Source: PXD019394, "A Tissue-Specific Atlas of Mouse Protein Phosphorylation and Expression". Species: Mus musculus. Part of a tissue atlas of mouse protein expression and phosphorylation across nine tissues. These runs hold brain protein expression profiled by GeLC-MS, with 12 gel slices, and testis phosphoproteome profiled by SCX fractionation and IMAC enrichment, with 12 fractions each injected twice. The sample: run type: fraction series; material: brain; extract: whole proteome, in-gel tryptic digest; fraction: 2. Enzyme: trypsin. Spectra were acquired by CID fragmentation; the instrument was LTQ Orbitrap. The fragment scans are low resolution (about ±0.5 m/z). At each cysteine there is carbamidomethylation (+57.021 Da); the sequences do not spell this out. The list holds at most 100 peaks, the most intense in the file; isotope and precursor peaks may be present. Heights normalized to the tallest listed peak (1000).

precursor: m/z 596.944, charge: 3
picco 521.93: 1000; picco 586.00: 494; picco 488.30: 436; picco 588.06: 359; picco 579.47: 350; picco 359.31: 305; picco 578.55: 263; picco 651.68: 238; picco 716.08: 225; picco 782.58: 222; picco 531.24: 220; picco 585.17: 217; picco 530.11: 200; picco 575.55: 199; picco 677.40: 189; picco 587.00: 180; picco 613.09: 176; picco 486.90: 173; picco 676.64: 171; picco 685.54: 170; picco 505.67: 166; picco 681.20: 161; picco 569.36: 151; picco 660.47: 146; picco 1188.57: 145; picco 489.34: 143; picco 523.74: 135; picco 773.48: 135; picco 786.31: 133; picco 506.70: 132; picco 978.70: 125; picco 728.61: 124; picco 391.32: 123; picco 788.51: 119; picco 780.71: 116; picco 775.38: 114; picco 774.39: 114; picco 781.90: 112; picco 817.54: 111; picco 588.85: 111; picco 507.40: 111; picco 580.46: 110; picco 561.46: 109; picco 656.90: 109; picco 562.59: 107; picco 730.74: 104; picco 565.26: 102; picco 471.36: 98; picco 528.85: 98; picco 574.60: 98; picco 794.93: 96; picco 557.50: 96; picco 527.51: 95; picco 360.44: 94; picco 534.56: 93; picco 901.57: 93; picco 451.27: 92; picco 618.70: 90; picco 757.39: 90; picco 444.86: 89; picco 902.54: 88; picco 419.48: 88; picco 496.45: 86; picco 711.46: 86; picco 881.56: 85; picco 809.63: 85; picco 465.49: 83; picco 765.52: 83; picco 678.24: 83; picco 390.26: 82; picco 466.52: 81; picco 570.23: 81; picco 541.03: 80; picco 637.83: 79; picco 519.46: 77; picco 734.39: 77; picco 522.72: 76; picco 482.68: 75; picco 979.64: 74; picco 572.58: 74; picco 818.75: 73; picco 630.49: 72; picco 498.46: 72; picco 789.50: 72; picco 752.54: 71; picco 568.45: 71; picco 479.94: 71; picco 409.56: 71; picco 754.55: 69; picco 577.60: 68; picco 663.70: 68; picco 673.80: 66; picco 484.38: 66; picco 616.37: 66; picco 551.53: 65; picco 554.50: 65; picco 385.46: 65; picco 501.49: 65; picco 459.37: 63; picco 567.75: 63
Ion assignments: 586.00 -> b12-H2O++ | 488.30 -> y4 | 359.31 -> y3 | 716.08 -> b14++ | 531.24 -> b6 | 486.90 -> b10++ | 1188.57 -> b12 | 489.34 -> y4 13C | 817.54 -> y7 | 565.26 -> y10++ | 794.93 -> y15++ | 360.44 -> y3 13C | 451.27 -> b9++ | 444.86 -> y8++ | 501.49 -> y9++
Candidate peptides: {"AEDSGAEQLASEIEPSR": "99%"}
Modifications: none
Backbone bonds with an ion: 9 of 16
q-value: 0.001
Protein: A-kinase anchor protein 12 (Akap12, Q9WTQ5)
Protein positions: 764-780
Precursor neutral mass: 1787.810 Da
Residues the ladder does not order: A1-E2, D3-A6, S11-E12, P15-R17